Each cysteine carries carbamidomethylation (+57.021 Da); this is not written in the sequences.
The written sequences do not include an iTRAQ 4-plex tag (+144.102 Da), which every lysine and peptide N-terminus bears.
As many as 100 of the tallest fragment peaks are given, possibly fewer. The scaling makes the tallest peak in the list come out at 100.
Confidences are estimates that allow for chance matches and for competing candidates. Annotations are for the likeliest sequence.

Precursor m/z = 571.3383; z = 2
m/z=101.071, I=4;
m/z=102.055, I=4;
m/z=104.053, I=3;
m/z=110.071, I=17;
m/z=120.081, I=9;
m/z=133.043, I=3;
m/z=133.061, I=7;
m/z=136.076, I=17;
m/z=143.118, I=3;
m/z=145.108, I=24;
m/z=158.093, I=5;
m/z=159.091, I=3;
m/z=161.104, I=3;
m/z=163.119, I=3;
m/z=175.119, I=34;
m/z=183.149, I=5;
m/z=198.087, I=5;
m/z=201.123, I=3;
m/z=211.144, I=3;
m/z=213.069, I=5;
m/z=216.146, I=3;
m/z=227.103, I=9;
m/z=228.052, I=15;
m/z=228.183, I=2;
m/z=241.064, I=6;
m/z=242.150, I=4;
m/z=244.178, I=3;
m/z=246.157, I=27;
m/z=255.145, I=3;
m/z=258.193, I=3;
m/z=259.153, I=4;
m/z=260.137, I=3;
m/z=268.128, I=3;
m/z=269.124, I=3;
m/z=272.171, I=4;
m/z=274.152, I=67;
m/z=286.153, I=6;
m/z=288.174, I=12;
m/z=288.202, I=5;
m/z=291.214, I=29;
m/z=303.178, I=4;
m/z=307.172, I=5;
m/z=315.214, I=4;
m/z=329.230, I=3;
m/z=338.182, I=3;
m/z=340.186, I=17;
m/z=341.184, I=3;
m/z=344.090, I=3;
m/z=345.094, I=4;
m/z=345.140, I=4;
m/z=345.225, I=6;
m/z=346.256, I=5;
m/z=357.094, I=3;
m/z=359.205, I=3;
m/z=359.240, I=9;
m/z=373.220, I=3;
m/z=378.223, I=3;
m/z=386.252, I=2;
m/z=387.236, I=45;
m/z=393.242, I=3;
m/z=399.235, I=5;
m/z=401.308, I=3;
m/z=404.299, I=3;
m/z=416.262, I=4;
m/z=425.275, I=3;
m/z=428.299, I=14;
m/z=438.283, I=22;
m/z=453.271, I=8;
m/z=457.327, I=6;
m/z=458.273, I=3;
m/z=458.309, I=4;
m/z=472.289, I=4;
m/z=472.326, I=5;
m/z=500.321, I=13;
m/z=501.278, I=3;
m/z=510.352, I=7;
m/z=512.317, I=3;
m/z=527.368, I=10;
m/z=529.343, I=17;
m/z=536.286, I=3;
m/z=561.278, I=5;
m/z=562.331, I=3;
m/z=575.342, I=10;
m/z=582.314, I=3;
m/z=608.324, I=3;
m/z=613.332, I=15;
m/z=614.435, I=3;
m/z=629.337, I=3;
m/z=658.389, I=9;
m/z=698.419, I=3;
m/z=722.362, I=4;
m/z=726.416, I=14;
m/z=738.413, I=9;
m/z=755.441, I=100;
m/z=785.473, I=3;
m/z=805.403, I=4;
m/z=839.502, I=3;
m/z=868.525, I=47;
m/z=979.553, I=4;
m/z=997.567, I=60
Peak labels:
mz,ion
175.119,y1
303.178,y2
416.262,y3
529.343,y4
658.389,y5
755.441,y6
378.223,y6++
868.525,y7
274.152,b1
387.236,b2
613.332,b4
726.416,b5
839.502,b6
158.093,y1-NH3
286.153,y2-NH3
399.235,y3-NH3
512.317,y4-NH3
738.413,y6-NH3
246.157,a1
359.240,a2
698.419,a5
562.331,precursor-H2O++
183.149,internal LP-CO
211.144,internal LP
227.103,internal PE
242.150,internal LQ
340.186,internal LPE
453.271,internal LPEL
101.071,imm Q
102.055,imm E
145.108,whole tag
Ranked matches:
  ELPELLQR - confident, 99%
Modifications: only the fixed ones
Chemical formula: C48[13C]3H88N13[15N]O15
Intensity explained: 54%
Cleavages seen: 7 of 7
Source protein: Programmed cell death 6-interacting protein (Pdcd6ip, Q9WU78)
Observed mass: 1140.662 Da

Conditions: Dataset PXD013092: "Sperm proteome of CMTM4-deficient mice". Source organism: Mus musculus. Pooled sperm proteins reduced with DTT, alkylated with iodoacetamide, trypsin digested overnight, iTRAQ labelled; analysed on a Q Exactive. The sample: material: sperm; itraq mix: Cmtm4 knockout and wild type. Protein digestion was performed with trypsin. The measurements were made on Q Exactive.